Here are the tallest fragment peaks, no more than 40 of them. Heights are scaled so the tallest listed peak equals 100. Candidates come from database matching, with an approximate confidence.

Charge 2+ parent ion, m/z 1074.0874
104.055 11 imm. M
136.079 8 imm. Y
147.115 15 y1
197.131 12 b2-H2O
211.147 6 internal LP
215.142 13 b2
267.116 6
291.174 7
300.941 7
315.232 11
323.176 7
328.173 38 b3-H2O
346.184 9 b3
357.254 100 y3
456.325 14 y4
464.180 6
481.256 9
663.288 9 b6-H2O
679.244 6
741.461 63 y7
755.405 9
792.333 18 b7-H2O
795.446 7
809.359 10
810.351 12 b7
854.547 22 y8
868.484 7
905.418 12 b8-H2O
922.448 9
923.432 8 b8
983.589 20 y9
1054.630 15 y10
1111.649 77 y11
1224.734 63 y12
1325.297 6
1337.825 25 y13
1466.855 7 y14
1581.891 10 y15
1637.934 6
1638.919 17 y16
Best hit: ITMYGN[Deamidated]EILGAELPSTVPLK [0.75] / ITMYGNEILGAELPSTVPLK selected as M+1 [0.20]
Source protein: Elongation factor P (efp, A0AB35G1P6)

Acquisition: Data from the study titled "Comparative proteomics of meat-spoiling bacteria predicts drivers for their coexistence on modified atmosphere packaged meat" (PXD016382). Recorded for this sample: material: bacterial cells; medium: meat simulation medium; time: exponential growth phase. Enzyme used for proteolysis: trypsin. Tandem mass spectra were obtained on Q Exactive HF-X by means of HCD fragmentation.